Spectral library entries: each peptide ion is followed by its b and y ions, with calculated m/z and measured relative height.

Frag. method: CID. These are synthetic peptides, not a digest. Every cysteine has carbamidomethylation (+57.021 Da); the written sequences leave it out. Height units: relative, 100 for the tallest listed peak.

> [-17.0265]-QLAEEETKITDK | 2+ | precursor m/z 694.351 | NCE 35
225.123 1 b2
262.140 24 y2
296.160 18 b3
353.211 4 y6^2
363.187 71 y3
417.732 1 y7^2
425.203 16 b4
476.271 57 y4
482.253 29 y8^2
546.775 19 y9^2
554.246 15 b5
563.785 9 b10^2
582.293 72 y10^2
604.366 37 y5
621.298 1 b11^2
638.835 2 y11^2
683.288 7 b6
705.414 66 y6
784.336 27 b7
834.457 96 y7
912.431 5 b8
963.499 100 y8
1025.515 54 b9
1092.542 16 y9
1126.563 17 b10
1163.579 4 y10
1241.590 57 b11

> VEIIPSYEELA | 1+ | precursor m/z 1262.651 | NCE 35
639.371 1 b6
802.435 8 b7
808.372 100 y7
921.456 17 y8
931.477 12 b8
1034.540 4 y9
1060.520 60 b9
1173.604 66 b10

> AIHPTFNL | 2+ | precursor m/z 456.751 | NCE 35
132.102 6 y1
246.145 22 y2
322.187 19 b3
391.203 47 b7^2
393.213 6 y3
520.288 8 b5
591.314 19 y5
667.356 42 b6
728.373 6 y6
781.399 100 b7

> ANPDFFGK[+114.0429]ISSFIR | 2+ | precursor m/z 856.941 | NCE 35
288.203 1 y2
435.271 4 y3
482.782 1 y7^2
496.235 2 b8^2
522.303 6 y4
545.235 3 b5
552.777 11 b9^2
584.827 6 y9^2
596.293 1 b10^2
609.336 17 y5
639.809 4 b11^2
658.362 5 y10^2
692.304 5 b6
713.344 3 b12^2
715.875 1 y11^2
722.420 17 y6
749.325 2 b7
764.401 100 y12^2
769.886 1 b13^2
821.423 4 y13^2
964.557 4 y7
991.463 6 b8
1021.579 15 y8
1104.547 6 b9
1168.647 11 y9
1191.579 3 b10
1278.611 2 b11
1315.716 4 y10
1425.680 1 b12
1527.795 2 y12
1538.764 2 b13

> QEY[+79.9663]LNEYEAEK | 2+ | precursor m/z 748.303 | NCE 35
258.108 7 b2
276.155 7 y2
347.193 29 y3
476.235 40 y4
501.138 5 b3
614.222 3 b4
619.753 17 y9^2
639.298 100 y5
684.274 8 y10^2
728.265 4 b5
768.341 45 y6
857.308 3 b6
882.384 72 y7
995.468 27 y8
1020.371 2 b7
1149.414 2 b8
1220.451 3 b9
1238.498 19 y9
1349.493 6 b10